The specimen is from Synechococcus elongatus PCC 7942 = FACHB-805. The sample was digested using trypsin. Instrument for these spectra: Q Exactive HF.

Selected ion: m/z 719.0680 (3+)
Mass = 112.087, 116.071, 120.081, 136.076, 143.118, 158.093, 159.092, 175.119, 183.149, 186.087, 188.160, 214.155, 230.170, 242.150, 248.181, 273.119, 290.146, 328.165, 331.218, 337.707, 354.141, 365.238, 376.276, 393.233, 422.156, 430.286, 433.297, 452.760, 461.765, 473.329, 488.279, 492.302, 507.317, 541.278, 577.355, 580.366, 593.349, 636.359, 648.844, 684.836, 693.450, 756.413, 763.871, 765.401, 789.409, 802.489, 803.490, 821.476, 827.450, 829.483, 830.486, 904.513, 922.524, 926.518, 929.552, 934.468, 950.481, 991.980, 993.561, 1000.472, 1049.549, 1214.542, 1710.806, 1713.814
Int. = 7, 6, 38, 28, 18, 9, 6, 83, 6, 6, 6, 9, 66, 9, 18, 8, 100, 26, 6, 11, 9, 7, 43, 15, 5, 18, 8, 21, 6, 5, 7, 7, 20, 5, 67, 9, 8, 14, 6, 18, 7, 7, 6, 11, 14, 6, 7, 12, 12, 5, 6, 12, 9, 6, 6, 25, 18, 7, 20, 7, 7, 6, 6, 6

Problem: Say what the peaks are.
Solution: 376.276 y1 +K(+229.16), 507.317 y2 +M, 636.359 y3 +E, 765.401 y4 +E, 950.481 y6 +GQ, 1049.549 y7 +V, 331.218 b1 +(+229.16)-T, 430.286 b2 +V, 577.355 b3 +F, 821.476 b5 +PF, 922.524 b6 +T, 993.561 b7 +A, 904.513 b6-H2O, 120.081 immonium F, 230.170 cleaved tag

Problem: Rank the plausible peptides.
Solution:
- (+229.16)-TVFPFTAIVGQEEMK(+229.16) (almost certain, 99%)